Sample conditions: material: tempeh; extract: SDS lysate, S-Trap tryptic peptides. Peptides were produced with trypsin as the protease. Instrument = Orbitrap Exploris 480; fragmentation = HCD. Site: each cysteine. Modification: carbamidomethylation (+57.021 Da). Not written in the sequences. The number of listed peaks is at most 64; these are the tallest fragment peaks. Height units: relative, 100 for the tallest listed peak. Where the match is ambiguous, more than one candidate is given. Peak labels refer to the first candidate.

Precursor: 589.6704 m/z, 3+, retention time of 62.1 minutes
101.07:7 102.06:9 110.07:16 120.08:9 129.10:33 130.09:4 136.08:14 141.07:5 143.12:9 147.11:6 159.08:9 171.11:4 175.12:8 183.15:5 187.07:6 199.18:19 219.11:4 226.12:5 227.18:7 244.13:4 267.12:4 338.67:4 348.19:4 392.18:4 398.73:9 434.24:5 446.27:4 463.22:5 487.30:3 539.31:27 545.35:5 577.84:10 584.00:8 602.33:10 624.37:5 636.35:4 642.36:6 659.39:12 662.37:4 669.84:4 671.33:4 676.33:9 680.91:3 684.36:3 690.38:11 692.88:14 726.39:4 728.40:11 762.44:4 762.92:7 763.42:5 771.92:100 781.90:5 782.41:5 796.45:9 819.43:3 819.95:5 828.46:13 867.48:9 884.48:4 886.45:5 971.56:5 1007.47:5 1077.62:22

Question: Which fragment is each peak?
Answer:
| m/z | ion |
|---|---|
| 175.12 | y1 +R |
| 446.27 | y4 +SLA |
| 545.35 | y5 +V |
| 659.39 | y6 +N |
| 796.45 | y7 +H |
| 398.73 | y7^2 |
| 867.48 | y8 +A |
| 434.24 | y8^2 |
| 1077.62 | y10 +PI |
| 539.31 | y10^2 |
| 624.37 | y12^2 +AV |
| 680.91 | y13^2 +L |
| 762.44 | y14^2 +Y |
| 819.95 | y15^2 +D |
| 244.13 | b2 +KD |
| 690.38 | b6 |
| 971.56 | b9 +PIA |
| 642.36 | y6-NH3 |
| 226.12 | b2-H2O |
| 584.00 | prec-NH3^3 |
| 348.19 | YLA internal |
| 392.18 | DYL internal |
| 463.22 | DYLA internal |
| 110.07 | Imm-H |
| 136.08 | Imm-Y |

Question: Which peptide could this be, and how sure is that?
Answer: KDYLAVPIAHNVSLAR (0.99)